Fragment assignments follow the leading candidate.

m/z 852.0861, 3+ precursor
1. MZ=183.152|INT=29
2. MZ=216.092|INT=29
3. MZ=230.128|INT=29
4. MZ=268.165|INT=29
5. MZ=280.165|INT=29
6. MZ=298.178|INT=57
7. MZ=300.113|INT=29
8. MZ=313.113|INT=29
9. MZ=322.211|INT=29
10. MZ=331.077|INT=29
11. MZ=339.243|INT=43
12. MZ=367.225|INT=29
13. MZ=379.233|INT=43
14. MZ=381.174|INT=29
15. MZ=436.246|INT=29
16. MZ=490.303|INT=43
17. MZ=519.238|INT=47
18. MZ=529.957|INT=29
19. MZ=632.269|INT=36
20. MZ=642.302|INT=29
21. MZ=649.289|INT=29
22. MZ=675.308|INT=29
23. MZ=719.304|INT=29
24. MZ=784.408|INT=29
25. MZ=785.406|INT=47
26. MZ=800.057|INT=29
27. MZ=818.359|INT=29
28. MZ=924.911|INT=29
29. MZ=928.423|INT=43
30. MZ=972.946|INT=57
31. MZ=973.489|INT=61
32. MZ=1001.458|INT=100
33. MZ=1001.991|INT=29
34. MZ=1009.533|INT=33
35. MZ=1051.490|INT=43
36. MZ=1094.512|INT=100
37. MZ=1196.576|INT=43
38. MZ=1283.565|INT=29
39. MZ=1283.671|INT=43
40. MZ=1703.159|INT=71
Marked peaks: y6 784.408, y10 1196.576, y18++ 972.946, y19++ +G 1001.458, y21++ +SV 1094.512, y23+++ +PI 800.057, internal-GPI 268.165
Best candidate: VGPISVGPSGGEFSSPSDLH[+57.0215]DQLSK, 25%
Observed mass: 2553.236 Da

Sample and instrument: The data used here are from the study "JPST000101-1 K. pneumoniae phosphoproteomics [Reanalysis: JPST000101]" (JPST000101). Sample source (organism): Klebsiella pneumoniae. Conditions of this sample: extract: phosphopeptide enrichment. Protein digestion was performed with trypsin. The instrument in this experiment was TripleTOF 5600.